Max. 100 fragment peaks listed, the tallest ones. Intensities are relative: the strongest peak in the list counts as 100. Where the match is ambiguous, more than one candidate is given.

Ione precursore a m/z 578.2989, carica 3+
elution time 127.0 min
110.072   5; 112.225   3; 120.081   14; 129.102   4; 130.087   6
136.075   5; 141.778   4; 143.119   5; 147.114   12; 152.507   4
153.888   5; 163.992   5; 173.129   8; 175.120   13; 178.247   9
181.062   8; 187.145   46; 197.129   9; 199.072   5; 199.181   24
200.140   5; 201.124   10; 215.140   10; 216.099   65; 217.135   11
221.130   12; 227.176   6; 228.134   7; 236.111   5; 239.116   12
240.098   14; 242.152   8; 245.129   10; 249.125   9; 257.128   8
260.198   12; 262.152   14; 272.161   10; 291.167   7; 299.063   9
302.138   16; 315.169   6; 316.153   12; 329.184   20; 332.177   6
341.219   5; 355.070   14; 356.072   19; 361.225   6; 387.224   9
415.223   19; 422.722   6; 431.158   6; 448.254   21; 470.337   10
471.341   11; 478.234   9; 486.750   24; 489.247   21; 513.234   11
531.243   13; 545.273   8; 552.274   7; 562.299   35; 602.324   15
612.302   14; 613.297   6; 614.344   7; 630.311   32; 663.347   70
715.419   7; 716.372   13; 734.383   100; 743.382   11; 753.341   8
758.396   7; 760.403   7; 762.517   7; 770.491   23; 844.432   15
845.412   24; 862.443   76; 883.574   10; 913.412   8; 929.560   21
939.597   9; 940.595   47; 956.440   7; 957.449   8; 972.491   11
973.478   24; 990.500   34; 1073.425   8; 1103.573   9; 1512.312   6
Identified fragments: 175.120 is y1 +R, 262.152 is y2 +S, 361.225 is y3 +V, 448.254 is y4 +S, 562.299 is y5 +N, 663.347 is y6 +T, 332.177 is y6++, 734.383 is y7 +A, 862.443 is y8 +Q, 990.500 is y9 +Q, 216.099 is b2 +SQ, 329.184 is b3 +L, 531.243 is b5 +SD, 630.311 is b6 +V, 545.273 is y5-NH3, 716.372 is y7-H2O, 844.432 is y8-H2O, 845.412 is y8-NH3, 422.722 is y8-H2O++, 972.491 is y9-H2O, 973.478 is y9-NH3, 486.750 is y9-H2O++, 199.072 is b2-NH3, 513.234 is b5-H2O, 612.302 is b6-H2O, 173.129 is LS-CO internal, 201.124 is LS internal, 242.152 is QL internal, 257.128 is QQ internal, 302.138 is SDV internal, 316.153 is LSD internal, 341.219 is VIQ internal, 415.223 is LSDV internal
Interpretation: SQLSDVIQQATNSVSR (99%)
Modified residues: none
Formula: C70H121N23O28
Calculated mass: 1731.8751 Da
Intensity explained: 53%
Cleavages seen: 13 of 15
From protein: C-type LECtin (hrg-11.2, Q19853)
Position in protein: 432-447
Measured neutral mass: 1731.875 Da
Order not shown by the fragments: S1-Q2, S4-D5

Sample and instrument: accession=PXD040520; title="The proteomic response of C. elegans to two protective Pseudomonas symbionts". Species of origin: Caenorhabditis elegans. Sample details: material: whole body; genotype: wild type; treatment: Pseudomonas lurida MYb11; time: 12 h post L4 (young adult); medium: peptone-free medium plates. The enzyme used for digestion was trypsin. For these measurements the instrument was Orbitrap Fusion Lumos and fragmentation was done by HCD.